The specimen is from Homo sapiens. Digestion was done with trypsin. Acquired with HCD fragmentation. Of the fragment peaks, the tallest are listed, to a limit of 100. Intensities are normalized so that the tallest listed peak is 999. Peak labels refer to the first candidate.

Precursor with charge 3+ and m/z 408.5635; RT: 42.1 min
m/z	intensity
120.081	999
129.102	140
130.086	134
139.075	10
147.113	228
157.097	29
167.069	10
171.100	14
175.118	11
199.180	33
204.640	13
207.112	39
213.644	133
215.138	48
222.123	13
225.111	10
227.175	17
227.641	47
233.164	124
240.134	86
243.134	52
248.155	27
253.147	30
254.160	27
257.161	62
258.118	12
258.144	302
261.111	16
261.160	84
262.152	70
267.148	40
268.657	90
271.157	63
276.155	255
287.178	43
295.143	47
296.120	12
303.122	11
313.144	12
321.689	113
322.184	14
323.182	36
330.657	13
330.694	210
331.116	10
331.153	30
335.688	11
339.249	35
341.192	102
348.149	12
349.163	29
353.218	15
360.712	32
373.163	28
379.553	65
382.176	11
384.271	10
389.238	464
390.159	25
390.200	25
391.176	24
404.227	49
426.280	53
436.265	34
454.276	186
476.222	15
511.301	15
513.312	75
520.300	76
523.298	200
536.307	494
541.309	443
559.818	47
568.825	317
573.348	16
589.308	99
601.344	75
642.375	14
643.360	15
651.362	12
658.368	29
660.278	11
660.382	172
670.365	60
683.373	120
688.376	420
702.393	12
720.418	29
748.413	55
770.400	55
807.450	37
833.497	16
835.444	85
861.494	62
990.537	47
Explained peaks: y1 (147.113), y2 (276.155), y3 (389.238), y4 (536.307), y4 2+ (268.657), y5 (683.373), y6 (770.400), y8 2+ (520.300), y9 2+ (568.825), y9 3+ (379.553), b3 (341.192), b3 2+ (171.100), b4 (454.276), b4 2+ (227.641), b5 (541.309), b5 2+ (271.157), b6 (688.376), b7 (835.444), y1-H2O (129.102), y1-NH3 (130.086), y2-H2O (258.144), y9-H2O 2+ (559.818), b3-H2O (323.182), b4-H2O (436.265), b5-H2O (523.298), b5-H2O 2+ (262.152), b6-H2O (670.365), b6-H2O 2+ (335.688), a2 (157.097), a4 (426.280), a5 (513.312), a6 (660.382), a7 (807.450), internal-LE-CO (215.138), internal-FL-CO (233.164), internal-LE (243.134), internal-PR (254.160), internal-FL (261.160), internal-FF-CO (267.148), internal-FF (295.143), internal-SFF (382.176), internal-FLE (390.200), internal-PRISF (601.344), internal-PRISFF (748.413), imm(F) (120.081)
Likeliest peptide: SPRISFFLEK, secure
Modifications: none
Error: -1.9 ppm
Intensity explained: 80%
Cleavages seen: 9 of 9
Protein: Sororin (CDCA5, Q96FF9)
Residues: 79-88